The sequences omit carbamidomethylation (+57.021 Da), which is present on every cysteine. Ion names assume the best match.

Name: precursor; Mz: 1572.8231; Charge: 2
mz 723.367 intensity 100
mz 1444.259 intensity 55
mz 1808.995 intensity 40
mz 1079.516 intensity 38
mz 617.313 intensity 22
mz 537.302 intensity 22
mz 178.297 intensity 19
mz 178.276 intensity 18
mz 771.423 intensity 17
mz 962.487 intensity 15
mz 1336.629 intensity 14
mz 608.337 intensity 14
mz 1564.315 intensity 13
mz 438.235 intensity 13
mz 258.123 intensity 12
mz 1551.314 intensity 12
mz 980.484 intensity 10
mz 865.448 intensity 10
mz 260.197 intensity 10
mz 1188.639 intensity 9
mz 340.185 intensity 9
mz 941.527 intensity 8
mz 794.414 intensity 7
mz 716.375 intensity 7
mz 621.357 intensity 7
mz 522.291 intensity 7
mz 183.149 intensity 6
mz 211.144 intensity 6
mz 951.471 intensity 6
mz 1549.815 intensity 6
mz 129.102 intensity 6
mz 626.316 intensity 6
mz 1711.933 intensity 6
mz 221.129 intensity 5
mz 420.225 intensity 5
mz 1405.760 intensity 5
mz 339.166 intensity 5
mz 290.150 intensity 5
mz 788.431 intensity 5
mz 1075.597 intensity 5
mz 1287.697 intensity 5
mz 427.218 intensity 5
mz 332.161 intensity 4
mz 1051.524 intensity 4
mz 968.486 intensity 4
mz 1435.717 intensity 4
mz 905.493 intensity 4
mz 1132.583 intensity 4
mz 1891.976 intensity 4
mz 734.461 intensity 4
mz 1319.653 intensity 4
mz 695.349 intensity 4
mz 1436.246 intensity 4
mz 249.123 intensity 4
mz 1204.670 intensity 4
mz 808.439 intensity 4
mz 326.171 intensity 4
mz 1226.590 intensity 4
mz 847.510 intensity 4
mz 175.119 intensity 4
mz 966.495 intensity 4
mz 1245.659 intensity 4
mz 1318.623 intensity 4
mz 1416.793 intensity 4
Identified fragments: 129.102 (y1-H2O), 258.123 (b2), 260.197 (y2), 339.166 (internal PPGS), 420.225 (internal QPPP), 438.235 (internal PPGSV), 522.291 (y4), 537.302 (internal PPGSVV), 621.357 (y5), 695.349 (b7), 794.414 (b8), 847.510 (y7), 865.448 (b9), 962.487 (b10-H2O), 980.484 (b10), 1204.670 (y10), 1318.623 (b13-H2O), 1336.629 (b13), 1435.717 (y27-NH3^2+), 1444.259 (y27^2+), 1564.315 (precursor-NH3^2+), 1711.933 (y15), 1808.995 (y16)
Leading candidate: AWPPGSVVADPMQPPPIAEEIDLLVFDLK (prob. 0.90)
Molecular formula: C147H226N32O42S
Matched intensity: 40%
Cleavages seen: 12 of 28
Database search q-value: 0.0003
Taxon: Mus musculus
Residues whose order the peaks leave open: A1-W2, P3-V7, P11-Q13, P15-E19, E20-D22, F26-D27, L28-K29

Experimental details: The sample was sourced from Mus musculus. Recorded for this sample: material: chromatoid body from testis; genotype: Smg6 germ-cell conditional knockout (Ngn3-Cre); extract: DDX4 immunoprecipitation (chromatoid body isolation). Proteins were digested with trypsin. These are HCD spectra acquired on LTQ Orbitrap Elite.